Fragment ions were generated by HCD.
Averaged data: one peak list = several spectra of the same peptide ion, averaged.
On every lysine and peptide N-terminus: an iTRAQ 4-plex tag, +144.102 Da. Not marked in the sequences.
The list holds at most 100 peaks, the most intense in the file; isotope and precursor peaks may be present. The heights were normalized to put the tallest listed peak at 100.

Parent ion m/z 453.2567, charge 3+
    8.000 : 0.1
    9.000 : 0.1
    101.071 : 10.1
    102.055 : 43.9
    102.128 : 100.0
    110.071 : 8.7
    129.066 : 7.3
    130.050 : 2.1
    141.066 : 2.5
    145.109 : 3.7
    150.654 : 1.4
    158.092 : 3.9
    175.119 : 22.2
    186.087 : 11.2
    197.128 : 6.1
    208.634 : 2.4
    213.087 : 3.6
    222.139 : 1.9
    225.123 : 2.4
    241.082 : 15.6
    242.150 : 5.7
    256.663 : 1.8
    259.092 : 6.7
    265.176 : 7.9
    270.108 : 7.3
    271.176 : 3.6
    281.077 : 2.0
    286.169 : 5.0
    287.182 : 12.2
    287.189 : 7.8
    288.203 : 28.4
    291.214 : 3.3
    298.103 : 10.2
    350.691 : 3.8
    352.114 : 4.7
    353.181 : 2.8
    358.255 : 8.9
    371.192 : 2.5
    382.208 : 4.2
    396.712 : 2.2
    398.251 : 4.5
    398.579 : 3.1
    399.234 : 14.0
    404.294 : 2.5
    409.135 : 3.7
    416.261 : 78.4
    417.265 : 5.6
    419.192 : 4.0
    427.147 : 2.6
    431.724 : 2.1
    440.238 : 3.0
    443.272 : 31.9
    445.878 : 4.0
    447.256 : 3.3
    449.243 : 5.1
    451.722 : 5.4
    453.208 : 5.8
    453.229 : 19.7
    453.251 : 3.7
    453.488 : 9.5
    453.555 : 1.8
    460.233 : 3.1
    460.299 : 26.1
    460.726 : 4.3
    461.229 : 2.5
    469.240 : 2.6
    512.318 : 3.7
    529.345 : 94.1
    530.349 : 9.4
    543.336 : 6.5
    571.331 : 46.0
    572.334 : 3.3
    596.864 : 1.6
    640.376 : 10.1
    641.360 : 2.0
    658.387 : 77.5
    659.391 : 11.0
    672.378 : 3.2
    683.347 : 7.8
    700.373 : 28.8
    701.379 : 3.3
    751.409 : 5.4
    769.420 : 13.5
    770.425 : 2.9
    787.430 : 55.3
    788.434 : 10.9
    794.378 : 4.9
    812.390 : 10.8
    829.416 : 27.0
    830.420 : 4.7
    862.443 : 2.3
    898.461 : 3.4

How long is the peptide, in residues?
It has 11 residues.

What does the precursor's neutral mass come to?
1356.748 Da, i.e. (m/z − 1.00728) × 3.

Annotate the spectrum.
y(1) +R (175.119) | y(2) +L (288.203) | y(3) +Q (416.261) | y(3)^2 (208.634) | y(4) +I (529.345) | y(4)^2 (265.176) | y(5) +E (658.387) | y(6) +E (787.430) | b(2) +AA (287.182) | b(4) +VG (443.272) | b(5) +Q (571.331) | b(6) +E (700.373) | b(7) +E (829.416) | y(1)-NH3 (158.092) | y(2)-NH3 (271.176) | y(3)-H2O (398.251) | y(3)-NH3 (399.234) | y(4)-NH3 (512.318) | y(4)-NH3^2 (256.663) | y(5)-H2O (640.376) | y(5)-NH3 (641.360) | y(6)-H2O (769.420) | y(7)-NH3 (898.461) | y(7)-H2O^2 (449.243) | b(6)-NH3 (683.347) | b(7)-NH3 (812.390) | a(3) (358.255) | a(5) (543.336) | a(6) (672.378) | precursor-H2O^3 (447.256) | precursor^3 (453.251) | int GQ (186.087) | int EE-H2O (241.082) | int IQ (242.150) | int EE (259.092) | int EIQ-H2O (353.181) | int EIQ (371.192) | imm Q (101.071) | imm E (102.055) | cleaved tag (145.109) | y(3) isotope (417.265) | y(4) isotope (530.349) | b(5) isotope (572.334) | y(5) isotope (659.391) | b(6) isotope (701.379) | y(6)-H2O isotope (770.425) | y(6) isotope (788.434) | b(7) isotope (830.420)

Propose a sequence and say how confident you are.
AAVGQEEIQLR
Estimated probability: 0.99

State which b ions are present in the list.
b2, b4, b5, b6 and b7.

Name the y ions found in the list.
y1, y2, y3, y4, y5 and y6.

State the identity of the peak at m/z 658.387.
The m/z 658.387 peak is y(5), meaning the last 5 residues (EIQLR), charge 1+.